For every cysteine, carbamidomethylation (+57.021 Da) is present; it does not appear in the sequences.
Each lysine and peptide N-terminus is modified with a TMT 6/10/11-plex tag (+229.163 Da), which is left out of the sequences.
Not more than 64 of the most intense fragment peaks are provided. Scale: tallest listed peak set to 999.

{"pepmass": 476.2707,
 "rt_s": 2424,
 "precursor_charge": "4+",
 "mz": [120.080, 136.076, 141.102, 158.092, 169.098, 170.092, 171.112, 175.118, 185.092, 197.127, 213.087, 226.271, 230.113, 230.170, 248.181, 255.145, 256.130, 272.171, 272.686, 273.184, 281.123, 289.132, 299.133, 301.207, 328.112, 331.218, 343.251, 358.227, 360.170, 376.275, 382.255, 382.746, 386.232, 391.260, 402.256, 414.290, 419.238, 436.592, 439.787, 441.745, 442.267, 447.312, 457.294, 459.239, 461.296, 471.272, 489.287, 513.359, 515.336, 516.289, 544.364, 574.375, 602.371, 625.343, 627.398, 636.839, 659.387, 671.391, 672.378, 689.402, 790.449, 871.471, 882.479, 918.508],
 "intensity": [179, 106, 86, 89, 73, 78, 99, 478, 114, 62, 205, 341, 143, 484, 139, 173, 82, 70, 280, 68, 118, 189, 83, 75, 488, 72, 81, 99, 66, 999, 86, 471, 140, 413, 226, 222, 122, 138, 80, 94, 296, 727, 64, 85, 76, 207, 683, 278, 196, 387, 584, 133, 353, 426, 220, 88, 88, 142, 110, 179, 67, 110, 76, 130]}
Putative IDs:
#1 ATSISTQLPDDPAK (secure, 99%)
PTMs: only the fixed ones
Formula: C77[13C]8H142N18[15N]2O28
Theoretical neutral mass: 1901.0512 Da
Error: +1.3 ppm
Cleavages seen: 12 of 13
Residues whose order the peaks leave open: P9-D10
Peak annotations:
cleaved tag	230.170
y3++	272.686
b1+	301.207
PDD internal	328.112
y1+	376.275
b2+	402.256
y2+	447.312
a3+	461.296
b3-H2O+	471.272
b3+	489.287
y3+	544.364
a4+	574.375
b4+	602.371
y4+	659.387
b5-H2O+	671.391
b5+	689.402
b6+	790.449
y6+	871.471
b7+	918.508

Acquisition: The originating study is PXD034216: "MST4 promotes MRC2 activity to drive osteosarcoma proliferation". Species: Homo sapiens. Sample conditions: strain: SaOS-2; material: osteosarcoma cells; tmt mix: MST4 overexpression and empty vector control, three replicates each. The sample was digested using trypsin. Run on Orbitrap Fusion, fragmented with HCD.